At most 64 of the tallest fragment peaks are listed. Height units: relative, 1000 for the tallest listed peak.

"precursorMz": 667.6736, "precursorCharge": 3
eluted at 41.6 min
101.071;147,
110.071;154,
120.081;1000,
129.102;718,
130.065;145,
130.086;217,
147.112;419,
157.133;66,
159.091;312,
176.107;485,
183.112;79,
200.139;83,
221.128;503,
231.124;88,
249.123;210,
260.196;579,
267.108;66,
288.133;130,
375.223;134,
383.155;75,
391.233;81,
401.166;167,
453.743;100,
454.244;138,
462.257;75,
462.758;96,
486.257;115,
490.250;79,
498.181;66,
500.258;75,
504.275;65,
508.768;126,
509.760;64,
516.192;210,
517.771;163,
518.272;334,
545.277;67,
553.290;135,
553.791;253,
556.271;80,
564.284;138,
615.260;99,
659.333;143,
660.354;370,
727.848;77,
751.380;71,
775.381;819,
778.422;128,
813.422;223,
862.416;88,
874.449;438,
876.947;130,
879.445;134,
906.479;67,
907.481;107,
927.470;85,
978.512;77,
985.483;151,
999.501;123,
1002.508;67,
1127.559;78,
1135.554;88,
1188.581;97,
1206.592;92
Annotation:
y1+	147.112
y2+	260.196
y3+	375.223
y4+	490.250
y6+	660.354
y7+	775.381
y8+	874.449
y9+	1002.508
y10+	1188.581
y12++	727.848
y15++	876.947
y16++	927.470
b2+	249.123
b7+	813.422
b8+	999.501
b8++	500.258
b9+	1127.559
b9++	564.284
y1-H2O+	129.102
y1-NH3+	130.086
y9-NH3+	985.483
b3-H2O+	288.133
a2+	221.128
HE internal	267.108
N(+0.98)GLD internal	401.166
immonium Q	101.071
immonium H	110.071
immonium F	120.081
immonium W	159.091
Best match: FTGIKHEWQVN(+0.98)GLDDIK
Probability correct: 99%
Runners-up: nothing close
Modified residues: deamidation on N11
Chemical formula: C91H137N23O28
Calculated monoisotopic mass: 2000.0003 Da
Matched intensity: 64%
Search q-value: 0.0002
Source protein: Cofilin-2 (CFL2, Q9Y281)
Location: 128-144
Stretches of unproven order: G3-K5, H6-E7, G12-L13

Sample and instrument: Origin (species): Homo sapiens. Proteins were cut into peptides with trypsin. Spectra were acquired by HCD fragmentation; the instrument was Q Exactive.